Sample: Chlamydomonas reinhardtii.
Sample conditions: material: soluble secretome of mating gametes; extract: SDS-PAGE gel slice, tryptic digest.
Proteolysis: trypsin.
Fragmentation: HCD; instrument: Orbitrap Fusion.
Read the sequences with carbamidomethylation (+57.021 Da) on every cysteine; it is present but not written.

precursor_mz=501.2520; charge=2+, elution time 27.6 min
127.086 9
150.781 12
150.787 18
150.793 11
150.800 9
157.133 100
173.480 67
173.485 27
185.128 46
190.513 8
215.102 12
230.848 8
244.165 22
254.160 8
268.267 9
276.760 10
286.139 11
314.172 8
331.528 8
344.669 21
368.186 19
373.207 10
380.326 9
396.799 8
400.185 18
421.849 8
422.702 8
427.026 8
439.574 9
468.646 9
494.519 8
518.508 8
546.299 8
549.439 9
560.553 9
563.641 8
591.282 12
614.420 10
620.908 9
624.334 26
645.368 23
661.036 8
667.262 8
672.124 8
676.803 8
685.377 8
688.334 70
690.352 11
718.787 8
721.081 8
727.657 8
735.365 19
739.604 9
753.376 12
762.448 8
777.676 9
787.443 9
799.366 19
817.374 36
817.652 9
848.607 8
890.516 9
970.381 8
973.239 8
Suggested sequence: AIEPAM(ox)EPK
Assignment confidence: confident, 99%
Molecular formula: C43H72N10O15S | Monoisotopic mass: 1000.4899 Da | Precursor error: -0.5 ppm | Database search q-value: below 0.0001 | Protein match: Gliding motility related CaM kinase (CHLRE_16g665364v5, Q6V8K6) | Residues: 138-146 | Species: Chlamydomonas reinhardtii | Precursor neutral mass: 1000.489 Da
Peak assignments: y2 +PK at 244.165; y3 +E at 373.207; y5 +AM(ox) at 591.282; y6 +P at 688.334; y6^2+ at 344.669; y7 +E at 817.374; b2 +AI at 185.128; b3 +E at 314.172; y6-CH4SO at 624.334; y7-CH4SO at 753.376; y7-H2O at 799.366; y7-H2O^2+ at 400.185; a2 at 157.133
Likely interfering peptide: VDAAVATAQR/2 at m/z 501.27, with b2 at 215.102; b3 at 286.139; y5 at 546.299; y6 at 645.368; y8 at 787.443